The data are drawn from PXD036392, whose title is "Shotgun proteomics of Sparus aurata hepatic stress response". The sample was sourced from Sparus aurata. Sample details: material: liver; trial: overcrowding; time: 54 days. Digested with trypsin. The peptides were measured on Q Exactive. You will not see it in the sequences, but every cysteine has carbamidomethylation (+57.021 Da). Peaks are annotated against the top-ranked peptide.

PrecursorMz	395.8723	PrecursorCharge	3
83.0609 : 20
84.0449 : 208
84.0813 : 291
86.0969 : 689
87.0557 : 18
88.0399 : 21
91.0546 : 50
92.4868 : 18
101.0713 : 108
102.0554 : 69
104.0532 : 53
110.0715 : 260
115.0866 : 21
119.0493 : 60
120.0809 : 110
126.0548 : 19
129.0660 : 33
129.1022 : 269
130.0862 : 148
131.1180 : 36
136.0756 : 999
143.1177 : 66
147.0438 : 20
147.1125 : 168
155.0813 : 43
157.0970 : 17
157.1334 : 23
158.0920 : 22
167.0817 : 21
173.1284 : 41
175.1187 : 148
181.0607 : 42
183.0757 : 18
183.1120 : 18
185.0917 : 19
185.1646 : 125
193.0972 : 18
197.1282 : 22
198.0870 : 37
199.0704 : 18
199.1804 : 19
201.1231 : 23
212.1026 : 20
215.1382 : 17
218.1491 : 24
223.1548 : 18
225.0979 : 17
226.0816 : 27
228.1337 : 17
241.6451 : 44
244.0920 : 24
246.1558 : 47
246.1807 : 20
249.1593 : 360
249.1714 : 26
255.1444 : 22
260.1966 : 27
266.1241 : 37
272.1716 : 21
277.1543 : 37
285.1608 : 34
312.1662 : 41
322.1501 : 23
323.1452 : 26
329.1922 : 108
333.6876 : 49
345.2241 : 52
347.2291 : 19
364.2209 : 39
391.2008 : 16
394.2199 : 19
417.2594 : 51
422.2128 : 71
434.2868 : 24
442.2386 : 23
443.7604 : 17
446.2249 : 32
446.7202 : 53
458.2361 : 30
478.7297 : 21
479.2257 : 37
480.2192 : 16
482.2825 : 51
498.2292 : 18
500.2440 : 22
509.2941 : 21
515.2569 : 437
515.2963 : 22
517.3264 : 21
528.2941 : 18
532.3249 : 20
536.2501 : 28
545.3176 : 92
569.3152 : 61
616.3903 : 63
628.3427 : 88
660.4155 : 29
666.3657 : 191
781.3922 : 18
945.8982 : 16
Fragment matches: 175.12 [y1 +R], 246.16 [y2 +A], 345.22 [y3 +V], 482.28 [y4 +H], 241.65 [y4^2], 569.32 [y5 +S], 285.16 [y5^2], 666.37 [y6 +P], 333.69 [y6^2], 781.39 [y7 +D], 391.20 [y7^2], 277.15 [b2 +YL], 158.09 [y1-17], 446.22 [y8-18^2], 446.72 [y8-17^2], 249.16 [a2], 157.10 [internal PS-28], 167.08 [internal PS-18], 185.09 [internal PS], 225.10 [internal SH], 244.09 [internal QD], 322.15 [internal PSH], 84.04 [imm. Q-17], 86.10 [imm. L/I], 88.04 [imm. D], 101.07 [imm. Q], 110.07 [imm. H], 136.08 [imm. Y]
Call: YLQDPSHVAR - 0.99
Mods: none
Formula: C52H80N16O16
Calculated monoisotopic mass: 1184.5938 Da
Precursor error: +1.1 ppm
Share of listed intensity explained: 50%
Bond coverage: 8 of 9
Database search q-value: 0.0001
Source protein: Sphingosine-1-phosphate phosphatase 1 (SGPP1, A0A671USX3)
Protein positions: 15-24
Neutral mass: 1184.595 Da
Residues whose order the peaks leave open: Y1-L2